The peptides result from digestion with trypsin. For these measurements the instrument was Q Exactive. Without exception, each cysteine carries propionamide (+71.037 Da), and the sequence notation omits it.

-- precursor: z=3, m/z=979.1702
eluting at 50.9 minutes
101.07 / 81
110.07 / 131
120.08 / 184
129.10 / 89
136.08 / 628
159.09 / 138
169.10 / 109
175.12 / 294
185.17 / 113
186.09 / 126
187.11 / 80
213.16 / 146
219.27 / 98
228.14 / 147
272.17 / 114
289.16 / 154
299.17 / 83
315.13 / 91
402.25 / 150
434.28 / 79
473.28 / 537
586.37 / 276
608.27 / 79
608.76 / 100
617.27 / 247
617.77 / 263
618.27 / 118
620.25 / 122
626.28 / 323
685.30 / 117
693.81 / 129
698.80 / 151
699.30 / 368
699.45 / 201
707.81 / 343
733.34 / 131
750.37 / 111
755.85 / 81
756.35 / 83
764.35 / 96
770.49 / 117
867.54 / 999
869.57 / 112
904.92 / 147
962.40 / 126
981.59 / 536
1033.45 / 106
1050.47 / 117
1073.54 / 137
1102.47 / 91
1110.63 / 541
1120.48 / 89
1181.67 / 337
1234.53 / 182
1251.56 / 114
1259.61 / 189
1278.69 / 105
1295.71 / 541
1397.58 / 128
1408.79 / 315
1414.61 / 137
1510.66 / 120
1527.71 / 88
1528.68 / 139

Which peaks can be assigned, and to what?
175.12 (y1), 289.16 (y2), 402.25 (y3), 473.28 (y4), 586.37 (y5), 699.45 (y6), 770.49 (y7), 867.54 (y8), 434.28 (y8++), 981.59 (y9), 1110.63 (y10), 1181.67 (y11), 1295.71 (y12), 1408.79 (y13), 186.09 (b2), 750.37 (b6), 1251.56 (b11), 626.28 (b11++), 1414.61 (b12), 707.81 (b12++), 1527.71 (b13), 764.35 (b13++), 1278.69 (y12-NH3), 620.25 (b5-NH3), 733.34 (b6-NH3), 1033.45 (b9-NH3), 1120.48 (b10-NH3), 1234.53 (b11-NH3), 617.27 (b11-H2O++), 1397.58 (b12-NH3), 698.80 (b12-H2O++), 699.30 (b12-NH3++), 1510.66 (b13-NH3), 755.85 (b13-NH3++), 904.92 (b16-NH3++), 101.07 (a1), 169.10 (PA internal), 228.14 (IN internal), 299.17 (LNA internal), 315.13 (NAE internal), 110.07 (imm. H), 136.08 (imm. Y), 159.09 (imm. W), 617.77 (b11-H2O++ isotope), 756.35 (b13-NH3++ isotope)

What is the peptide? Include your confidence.
QGQWHINDASNYLLNAENPALIALNR - almost certain, 99%

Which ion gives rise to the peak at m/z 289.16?
m/z 289.16 = y2; the last 2 residues (NR), charge 1+.

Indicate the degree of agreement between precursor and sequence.
Calculated m/z 979.1652 implies an error of +5.1 ppm.

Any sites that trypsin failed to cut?
No site was missed.